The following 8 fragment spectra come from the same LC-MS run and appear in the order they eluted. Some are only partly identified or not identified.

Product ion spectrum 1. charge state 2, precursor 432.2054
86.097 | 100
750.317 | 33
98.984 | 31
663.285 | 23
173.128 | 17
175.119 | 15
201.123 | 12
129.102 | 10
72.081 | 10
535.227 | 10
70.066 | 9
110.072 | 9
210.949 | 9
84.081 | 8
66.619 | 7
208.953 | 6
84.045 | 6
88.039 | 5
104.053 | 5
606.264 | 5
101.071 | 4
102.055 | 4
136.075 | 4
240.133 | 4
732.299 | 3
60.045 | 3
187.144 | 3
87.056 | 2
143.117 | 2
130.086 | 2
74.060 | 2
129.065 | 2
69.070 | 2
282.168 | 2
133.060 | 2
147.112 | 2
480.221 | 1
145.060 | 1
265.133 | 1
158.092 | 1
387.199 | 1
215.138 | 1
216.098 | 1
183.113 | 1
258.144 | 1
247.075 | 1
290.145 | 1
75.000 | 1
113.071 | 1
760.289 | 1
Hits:
- ISGANNC[+57.0215]K (strong, 85%)
- another sequence or form (very weak, 15%)
Formula: C33H58N12O13S
Precursor mass error: -0.5 ppm
Share of listed intensity explained: 63%
Peak annotations:
60.045,immonium S
84.081,immonium K-17
86.097,immonium L/I
87.056,immonium N
101.071,internal GA-28
129.065,internal GA
129.102,y(1)-18
130.086,y(1)-17
145.060,internal SG
147.112,y(1)
173.128,a(2)
183.113,b(2)-18
201.123,b(2)
216.098,internal SGA
240.133,b(3)-18
258.144,b(3)
535.227,y(4)
606.264,y(5)
663.285,y(6)
732.299,y(7)-18
750.317,y(7)

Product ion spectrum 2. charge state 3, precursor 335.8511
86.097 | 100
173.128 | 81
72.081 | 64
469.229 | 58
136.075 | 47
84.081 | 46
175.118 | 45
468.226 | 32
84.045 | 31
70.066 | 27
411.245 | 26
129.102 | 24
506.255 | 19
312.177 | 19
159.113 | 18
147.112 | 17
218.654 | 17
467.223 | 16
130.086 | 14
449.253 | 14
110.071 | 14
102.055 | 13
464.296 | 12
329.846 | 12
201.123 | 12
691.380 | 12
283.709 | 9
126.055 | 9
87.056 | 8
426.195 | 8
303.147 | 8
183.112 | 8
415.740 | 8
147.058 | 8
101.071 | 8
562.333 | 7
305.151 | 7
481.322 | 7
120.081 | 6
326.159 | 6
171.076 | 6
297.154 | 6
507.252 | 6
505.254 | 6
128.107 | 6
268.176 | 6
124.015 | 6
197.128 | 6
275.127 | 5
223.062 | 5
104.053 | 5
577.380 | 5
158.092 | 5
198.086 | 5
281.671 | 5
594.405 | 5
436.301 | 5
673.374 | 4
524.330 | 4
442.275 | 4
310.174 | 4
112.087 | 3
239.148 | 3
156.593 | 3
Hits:
- QSVELC[+71.0371]KK (moderate, 70%)
- another sequence or form (very weak, 30%)
Peak annotations:
72.081,immonium V
84.045,immonium E-18
84.081,immonium K-17
86.097,immonium L/I
101.071,a(1)
102.055,immonium E
129.102,y(1)-18
130.086,y(1)-17
147.112,y(1)
198.086,b(2)-18
281.671,y(4)^2
297.154,b(3)-18
329.846,prec-18^3
426.195,b(4)-18
449.253,y(3)
562.333,y(4)
673.374,y(5)-18
691.380,y(5)

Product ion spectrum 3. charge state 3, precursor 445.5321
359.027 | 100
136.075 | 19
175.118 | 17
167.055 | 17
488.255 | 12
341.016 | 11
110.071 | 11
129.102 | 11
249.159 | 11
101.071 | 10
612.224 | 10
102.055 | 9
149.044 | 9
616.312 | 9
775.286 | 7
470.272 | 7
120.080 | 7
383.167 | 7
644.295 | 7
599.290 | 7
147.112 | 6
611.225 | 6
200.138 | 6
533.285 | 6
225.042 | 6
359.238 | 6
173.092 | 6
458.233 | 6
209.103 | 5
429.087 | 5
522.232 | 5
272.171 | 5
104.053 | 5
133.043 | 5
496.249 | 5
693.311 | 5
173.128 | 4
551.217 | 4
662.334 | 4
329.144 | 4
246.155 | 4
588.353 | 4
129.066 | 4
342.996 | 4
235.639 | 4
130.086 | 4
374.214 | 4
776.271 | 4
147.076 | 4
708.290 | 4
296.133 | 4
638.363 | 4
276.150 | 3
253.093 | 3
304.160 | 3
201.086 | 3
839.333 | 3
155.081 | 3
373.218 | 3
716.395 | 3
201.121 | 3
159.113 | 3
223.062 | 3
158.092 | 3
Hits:
- SSAHIMGEAM[+15.9949]ER (moderate, 80%)
- another sequence or form (very weak, 20%)
Peak annotations:
102.055,immonium E
104.053,immonium M
110.071,immonium H
147.076,a(2)
158.092,y(1)-17
175.118,y(1)
304.160,y(2)
383.167,b(4)
458.233,y(4)-64
496.249,b(5)
522.232,y(4)
644.295,y(6)-64
708.290,y(6)
839.333,y(7)

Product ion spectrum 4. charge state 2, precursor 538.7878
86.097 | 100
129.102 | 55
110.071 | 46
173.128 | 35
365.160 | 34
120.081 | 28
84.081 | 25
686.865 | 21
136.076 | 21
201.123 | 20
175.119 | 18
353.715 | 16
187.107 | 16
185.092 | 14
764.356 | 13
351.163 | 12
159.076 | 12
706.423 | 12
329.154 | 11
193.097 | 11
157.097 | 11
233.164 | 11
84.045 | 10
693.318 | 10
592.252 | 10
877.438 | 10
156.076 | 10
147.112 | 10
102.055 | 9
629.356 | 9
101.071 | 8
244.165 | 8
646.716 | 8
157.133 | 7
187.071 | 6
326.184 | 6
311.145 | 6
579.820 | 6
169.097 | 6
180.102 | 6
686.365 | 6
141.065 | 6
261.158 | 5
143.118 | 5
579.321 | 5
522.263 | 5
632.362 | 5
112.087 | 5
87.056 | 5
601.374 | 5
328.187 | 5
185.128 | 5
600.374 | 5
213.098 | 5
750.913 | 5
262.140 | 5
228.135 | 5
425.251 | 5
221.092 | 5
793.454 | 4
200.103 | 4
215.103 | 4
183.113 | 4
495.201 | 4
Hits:
- GEPSPALVLGH (moderate, 75%)
- another sequence or form (very weak, 25%)
Peak annotations:
84.045,immonium E-18
86.097,immonium L/I
102.055,immonium E
110.071,immonium H
156.076,y(1)
159.076,a(2)
187.071,b(2)
213.098,y(2)
326.184,y(3)
353.715,y(7)^2
425.251,y(4)
706.423,y(7)
793.454,y(8)

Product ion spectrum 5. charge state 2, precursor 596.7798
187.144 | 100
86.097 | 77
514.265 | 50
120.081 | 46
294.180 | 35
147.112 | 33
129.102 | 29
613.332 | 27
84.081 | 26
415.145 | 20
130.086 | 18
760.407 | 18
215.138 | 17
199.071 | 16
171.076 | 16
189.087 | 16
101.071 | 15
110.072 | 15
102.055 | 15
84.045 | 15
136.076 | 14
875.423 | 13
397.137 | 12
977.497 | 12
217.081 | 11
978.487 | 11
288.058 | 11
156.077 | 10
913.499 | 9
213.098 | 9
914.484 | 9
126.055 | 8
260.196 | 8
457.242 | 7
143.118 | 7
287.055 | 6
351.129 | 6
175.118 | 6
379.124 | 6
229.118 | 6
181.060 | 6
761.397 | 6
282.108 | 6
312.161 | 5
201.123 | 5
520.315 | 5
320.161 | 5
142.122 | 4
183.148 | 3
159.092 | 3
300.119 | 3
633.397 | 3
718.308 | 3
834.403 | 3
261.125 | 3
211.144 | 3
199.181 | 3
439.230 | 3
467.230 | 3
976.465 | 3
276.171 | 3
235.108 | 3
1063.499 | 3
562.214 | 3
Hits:
- ESTDFVGYFK (very strong, 99%)
Formula: C56H77N11O18
Precursor mass error: +0.2 ppm
Share of listed intensity explained: 50%
From protein: Scinderin (Scin, Q60604)
Location: 103-112
Peak annotations:
84.045,immonium E-18
84.081,immonium K-17
102.055,a(1)
120.081,immonium F
129.102,y(1)-18
130.086,y(1)-17
136.076,immonium Y
147.112,y(1)
189.087,a(2)
199.071,b(2)-18
217.081,b(2)
276.171,y(2)-18
294.180,y(2)
300.119,b(3)-18
320.161,internal VGY
415.145,b(4)-18
439.230,y(3)-18
457.242,y(3)
467.230,internal FVGY
514.265,y(4)
562.214,b(5)-18
613.332,y(5)
718.308,b(7)-18
760.407,y(6)
875.423,y(7)
976.465,y(8)
1063.499,y(9)

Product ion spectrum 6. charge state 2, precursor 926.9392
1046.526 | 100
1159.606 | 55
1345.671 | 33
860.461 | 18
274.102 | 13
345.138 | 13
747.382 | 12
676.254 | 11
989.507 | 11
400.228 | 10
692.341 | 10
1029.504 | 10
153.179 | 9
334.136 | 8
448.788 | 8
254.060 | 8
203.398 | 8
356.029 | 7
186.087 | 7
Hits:
- TGDAYDAIGELFAEQPR (very strong, 99%)
Formula: C81H121N21O29
Precursor mass error: -0.0 ppm
Share of listed intensity explained: 81%
From protein: Sorting nexin-18 (Snx18, Q91ZR2)
Location: 486-502
Peak annotations:
274.102,b(3)
345.138,b(4)
400.228,y(3)
676.254,b(7)-18
747.382,y(6)
860.461,y(7)
989.507,y(8)
1029.504,y(9)-17
1046.526,y(9)
1159.606,y(10)
1345.671,y(12)

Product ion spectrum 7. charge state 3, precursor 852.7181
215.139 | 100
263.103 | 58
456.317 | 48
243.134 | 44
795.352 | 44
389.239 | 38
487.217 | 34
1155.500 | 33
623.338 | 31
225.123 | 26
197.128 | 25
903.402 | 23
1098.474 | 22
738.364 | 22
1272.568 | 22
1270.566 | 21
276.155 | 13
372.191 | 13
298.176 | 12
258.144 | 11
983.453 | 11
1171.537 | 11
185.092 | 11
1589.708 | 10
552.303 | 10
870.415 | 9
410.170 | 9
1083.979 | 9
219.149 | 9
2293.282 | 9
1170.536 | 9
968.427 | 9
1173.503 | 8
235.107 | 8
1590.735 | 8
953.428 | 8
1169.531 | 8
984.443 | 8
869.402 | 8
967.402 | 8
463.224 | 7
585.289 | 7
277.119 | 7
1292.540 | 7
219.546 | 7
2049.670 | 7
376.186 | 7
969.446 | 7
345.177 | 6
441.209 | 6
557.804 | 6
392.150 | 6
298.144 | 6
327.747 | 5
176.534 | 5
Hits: not identified

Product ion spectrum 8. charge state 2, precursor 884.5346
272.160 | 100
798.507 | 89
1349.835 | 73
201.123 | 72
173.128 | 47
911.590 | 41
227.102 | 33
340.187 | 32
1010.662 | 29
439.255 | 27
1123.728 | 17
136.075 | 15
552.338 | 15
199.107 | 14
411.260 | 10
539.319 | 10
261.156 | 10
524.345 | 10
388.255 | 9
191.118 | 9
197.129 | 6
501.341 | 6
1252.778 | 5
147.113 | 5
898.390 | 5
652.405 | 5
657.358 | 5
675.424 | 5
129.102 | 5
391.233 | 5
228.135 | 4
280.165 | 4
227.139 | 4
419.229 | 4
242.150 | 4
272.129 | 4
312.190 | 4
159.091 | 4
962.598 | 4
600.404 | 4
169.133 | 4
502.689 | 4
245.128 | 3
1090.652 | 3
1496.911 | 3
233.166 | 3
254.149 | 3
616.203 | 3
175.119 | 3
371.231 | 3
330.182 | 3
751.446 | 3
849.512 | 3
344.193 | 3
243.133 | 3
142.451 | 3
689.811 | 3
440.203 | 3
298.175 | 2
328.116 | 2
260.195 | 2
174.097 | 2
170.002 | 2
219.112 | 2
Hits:
- SIAFPELVLPTVLQLK (very strong, 99%)
Formula: C85H142N18O22
Precursor mass error: +0.0 ppm
Share of listed intensity explained: 86%
From protein: Nucleolar complex protein 2 homolog (Noc2l, Q9WV70)
Location: 541-556
Peak annotations:
129.102,y(1)-18
147.113,y(1)
173.128,a(2)
191.118,internal AF-28
199.107,internal PT
201.123,b(2)
219.112,internal AF
227.102,internal PE
242.150,internal LQ
243.133,internal EL
245.128,internal FP
254.149,b(3)-18
260.195,y(2)
272.160,b(3)
280.165,internal PTV-18
298.175,internal PTV
312.190,internal LPT
340.187,internal PEL
371.231,y(3)-17
388.255,y(3)
391.233,a(4)
411.260,internal VLPT
419.229,b(4)
439.255,internal PELV
501.341,y(4)
539.319,internal PTVLQ
552.338,internal PELVL
600.404,y(5)
652.405,internal PTVLQL
675.424,y(12)^2
798.507,y(7)
911.590,y(8)
1010.662,y(9)
1123.728,y(10)
1252.778,y(11)
1349.835,y(12)
1496.911,y(13)

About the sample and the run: Species: Mus musculus. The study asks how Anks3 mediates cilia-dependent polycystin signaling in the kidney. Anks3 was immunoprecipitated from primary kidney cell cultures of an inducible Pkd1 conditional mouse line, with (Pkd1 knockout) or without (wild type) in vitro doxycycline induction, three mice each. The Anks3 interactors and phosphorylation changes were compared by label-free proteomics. Experimental condition: strain: Pkd1 flox/flox; Pax8rtTA; TetOCre; material: primary kidney cell culture; extract: anti-Anks3 immunoprecipitate, 75 kDa gel band. Proteolysis: trypsin. Spectra were acquired on Q Exactive Plus.